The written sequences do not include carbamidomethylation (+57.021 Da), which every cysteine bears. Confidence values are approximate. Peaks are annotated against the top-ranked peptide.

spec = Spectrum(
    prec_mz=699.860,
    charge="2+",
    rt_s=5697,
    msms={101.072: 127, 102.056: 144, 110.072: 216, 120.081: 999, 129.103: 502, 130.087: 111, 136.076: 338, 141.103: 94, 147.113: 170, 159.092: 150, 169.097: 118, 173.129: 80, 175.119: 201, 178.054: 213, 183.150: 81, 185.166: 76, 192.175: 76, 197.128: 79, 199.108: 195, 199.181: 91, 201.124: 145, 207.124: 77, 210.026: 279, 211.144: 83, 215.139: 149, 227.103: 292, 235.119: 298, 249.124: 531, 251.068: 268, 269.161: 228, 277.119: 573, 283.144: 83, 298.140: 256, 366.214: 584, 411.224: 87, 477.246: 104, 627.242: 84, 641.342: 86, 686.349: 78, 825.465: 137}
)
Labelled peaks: 269.161 -> y2, 366.214 -> y3, 641.342 -> y5, 825.465 -> y7, 277.119 -> b2, 477.246 -> y4-NH3, 249.124 -> a2, 141.103 -> int. AP-CO, 169.097 -> int. AP, 199.108 -> int. PE-CO, 207.124 -> int. PH-CO, 227.103 -> int. PE, 235.119 -> int. PH, 298.140 -> int. EAP, 411.224 -> int. PEAL, 686.349 -> int. PEALFQ, 101.072 -> Imm-Q, 102.056 -> Imm-E, 110.072 -> Imm-H, 120.081 -> Imm-F
Top hit: FEAPEALFQPHL
Estimated probability: 80%
Close rivals: anything else, 20%

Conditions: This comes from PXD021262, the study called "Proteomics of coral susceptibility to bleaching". Sample conditions: organism: Montipora capitata; material: coral tissue and skeletal matrix. Digestion enzyme: trypsin. Instrument used: Q Exactive. Fragmentation used: HCD.